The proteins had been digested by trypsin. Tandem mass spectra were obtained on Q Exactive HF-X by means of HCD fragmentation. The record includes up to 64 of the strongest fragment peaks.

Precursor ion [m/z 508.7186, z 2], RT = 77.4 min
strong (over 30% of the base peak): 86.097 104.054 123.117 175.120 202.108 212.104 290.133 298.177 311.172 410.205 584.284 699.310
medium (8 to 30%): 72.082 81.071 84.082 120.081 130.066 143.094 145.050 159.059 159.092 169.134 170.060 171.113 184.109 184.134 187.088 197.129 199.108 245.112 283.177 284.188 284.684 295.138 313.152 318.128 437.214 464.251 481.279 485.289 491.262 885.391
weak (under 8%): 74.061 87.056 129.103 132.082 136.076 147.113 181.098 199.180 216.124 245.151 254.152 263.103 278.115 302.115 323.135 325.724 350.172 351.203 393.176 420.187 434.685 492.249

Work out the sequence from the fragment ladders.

Precursor at m/z 508.7186 and 2+, hence neutral mass 1015.423 Da.

y ions: C-terminus first, starting mass water plus a proton (19.018):
y1 175.120: +156.102 = R
y3 437.214: +262.094 = tentatively D + F, or M + M, order unknown
y4 584.284: +147.070 = F
y5 699.310: +115.026 = D
y6 885.391: +186.081 = W
Gap from the last y ion to MH+: 131.04 = M

Putting the steps together: MWDF<gap 262.094>R. This is not a full sequence.

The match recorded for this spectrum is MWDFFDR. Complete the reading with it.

FD accounts for the 262.094 gap (calc. 262.095).
Calculated mass 1015.422 Da; observed 1015.423 Da.

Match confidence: very strong
Peak labels: 175.120 = y1 +R, 437.214 = y3 +FD, 584.284 = y4 +F, 699.310 = y5 +D, 885.391 = y6 +W, 318.128 = b2 +MW, 420.187 = y3-NH3, 434.685 = y6-NH3^2, 290.133 = a2, 104.054 = imm M, 120.081 = imm F, 159.092 = imm W